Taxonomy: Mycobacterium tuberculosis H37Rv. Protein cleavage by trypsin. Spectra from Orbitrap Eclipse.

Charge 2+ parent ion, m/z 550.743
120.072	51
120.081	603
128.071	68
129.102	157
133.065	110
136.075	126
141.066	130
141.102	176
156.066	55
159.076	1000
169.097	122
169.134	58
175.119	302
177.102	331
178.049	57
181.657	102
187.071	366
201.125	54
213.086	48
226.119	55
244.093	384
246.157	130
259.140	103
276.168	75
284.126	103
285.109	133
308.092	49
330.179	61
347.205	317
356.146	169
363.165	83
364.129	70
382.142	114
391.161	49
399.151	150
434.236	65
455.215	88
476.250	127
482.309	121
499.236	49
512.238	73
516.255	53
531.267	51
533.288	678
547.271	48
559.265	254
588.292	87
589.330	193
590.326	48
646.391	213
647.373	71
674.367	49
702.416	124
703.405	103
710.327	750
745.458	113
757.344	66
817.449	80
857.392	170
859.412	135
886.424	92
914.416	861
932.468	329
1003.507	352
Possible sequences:
#1 DAGEGIDMHR	highly likely, 90%
Chemical formula: C43H69N15O17S; Cleavages seen: 3 of 9; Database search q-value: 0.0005; From protein: Methyltransferase (ERS007657_02360, A0A0U0T4F5); Precursor neutral mass: 1099.471 Da; Order not shown by the fragments: D1-A2, E4-H9
Assignments: 159.076 a2; 914.416 y8; 244.093 b3; 187.071 b2; 175.119 y1; 857.392 y7